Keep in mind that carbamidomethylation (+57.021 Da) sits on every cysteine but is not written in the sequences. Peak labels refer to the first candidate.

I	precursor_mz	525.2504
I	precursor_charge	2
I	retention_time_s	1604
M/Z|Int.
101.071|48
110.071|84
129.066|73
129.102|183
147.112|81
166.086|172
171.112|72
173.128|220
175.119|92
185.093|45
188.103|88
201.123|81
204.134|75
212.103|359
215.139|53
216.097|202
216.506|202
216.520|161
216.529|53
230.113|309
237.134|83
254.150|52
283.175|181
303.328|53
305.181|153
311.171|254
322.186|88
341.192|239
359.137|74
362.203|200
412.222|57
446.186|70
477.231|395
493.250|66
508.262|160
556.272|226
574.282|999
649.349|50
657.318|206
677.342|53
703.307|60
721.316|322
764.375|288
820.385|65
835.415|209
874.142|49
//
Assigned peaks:
101.071	a2
129.066	b2
129.102	y1-H2O
147.112	y1
173.128	int. TV-CO
201.123	int. TV
204.134	y2
212.103	b3-H2O
216.097	int. GTG
230.113	b3
305.181	y3
311.171	b4-H2O
362.203	y4
477.231	y5
493.250	p-CH4SO++
556.272	y6-H2O
574.282	y6
657.318	y7-CH4SO
703.307	y7-H2O
721.316	y7
820.385	y8
Suggested sequence: GATVM(+15.99)PN(+0.98)GTGK
Confidence in the match: confident
Molecular formula: C42H72N12O17S
Monoisotopic mass: 1048.4859 Da
Intensity explained: 63%
Backbone bonds with an ion: 9 of 10
Precursor neutral mass: 1048.486 Da
Order not shown by the fragments: G1-A2

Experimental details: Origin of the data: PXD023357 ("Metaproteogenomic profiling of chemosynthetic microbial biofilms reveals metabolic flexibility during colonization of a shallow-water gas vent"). Conditions of this sample: organism: microbial mat metagenome (Epsilon- and Gammaproteobacteria); material: filamentous microbial biofilm; setting: shallow-water marine gas vent, about 3 m depth; extract: total protein, Laemmli buffer and urea, in-gel trypsin digest; method: label-free nanoLC-MS/MS, C18, Q Exactive HF, data-dependent acquisition. The peptides result from digestion with trypsin.